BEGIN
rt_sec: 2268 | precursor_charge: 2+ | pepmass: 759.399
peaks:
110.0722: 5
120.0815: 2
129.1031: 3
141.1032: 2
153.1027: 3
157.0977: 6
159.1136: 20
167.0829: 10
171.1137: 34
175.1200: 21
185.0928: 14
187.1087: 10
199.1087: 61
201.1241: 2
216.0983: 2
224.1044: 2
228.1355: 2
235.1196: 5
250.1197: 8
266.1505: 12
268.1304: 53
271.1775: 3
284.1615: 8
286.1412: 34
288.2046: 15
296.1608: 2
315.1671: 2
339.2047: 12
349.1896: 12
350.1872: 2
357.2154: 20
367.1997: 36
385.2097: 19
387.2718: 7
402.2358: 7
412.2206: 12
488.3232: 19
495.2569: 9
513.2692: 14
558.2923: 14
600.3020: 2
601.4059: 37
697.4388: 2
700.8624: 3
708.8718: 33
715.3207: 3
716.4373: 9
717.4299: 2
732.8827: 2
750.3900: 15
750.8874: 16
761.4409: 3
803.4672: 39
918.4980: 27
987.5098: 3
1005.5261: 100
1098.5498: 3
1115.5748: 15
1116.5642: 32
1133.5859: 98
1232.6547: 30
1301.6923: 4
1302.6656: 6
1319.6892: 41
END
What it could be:
- TPSVQSDSDITVLR | 99%
PTMs: none
Molecular formula: C63H108N18O25
Monoisotopic mass: 1516.7733 Da
Matched intensity: 92%
Cleavages seen: 13 of 13
Protein: N-acetylaspartylglutamate synthase A (RIMKLA, Q8IXN7)
Protein's organism: Homo sapiens
Observed mass: 1516.783 Da
Order not shown by the fragments: none
Peak identities: 1005.5261 [y9]; 1133.5859 [y10]; 199.1087 [b2]; 268.1304 [b3-H2O]; 1319.6892 [y12]; 803.4672 [y7]; 601.4059 [y5]; 367.1997 [b4-H2O]; 171.1137 [a2]; 286.1412 [b3]; 708.8718 [y13++]; 1116.5642 [y10-NH3]; 1232.6547 [y11]; 918.4980 [y8]; 175.1200 [y1]; 357.2154 [a4]; 159.1136 [internal SV-CO]; 385.2097 [b4]; 488.3232 [y4]; 750.8874 [precursor-NH3++]; 750.3900 [precursor-H2O++]; 288.2046 [y2]; 1115.5748 [y10-H2O]; 185.0928 [internal PS]; 513.2692 [b5]; 558.2923 [y10-H2O++]; 412.2206 [internal PSVQ]; 266.1505 [internal PSV-H2O]; 187.1087 [internal SV]; 167.0829 [internal PS-H2O]; 495.2569 [b5-H2O]; 716.4373 [y6]; 284.1615 [internal PSV]; 387.2718 [y3]; 402.2358 [y7++]; 157.0977 [internal PS-CO]; 1302.6656 [y12-NH3]; 271.1775 [y2-NH3]; 987.5098 [y9-H2O]; 600.3020 [b6]; 216.0983 [internal QS]; 228.1355 [internal VQ]; 315.1671 [internal SVQ]; 201.1241 [internal TV]

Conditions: The specimen is from Homo sapiens. Fragmentation by HCD.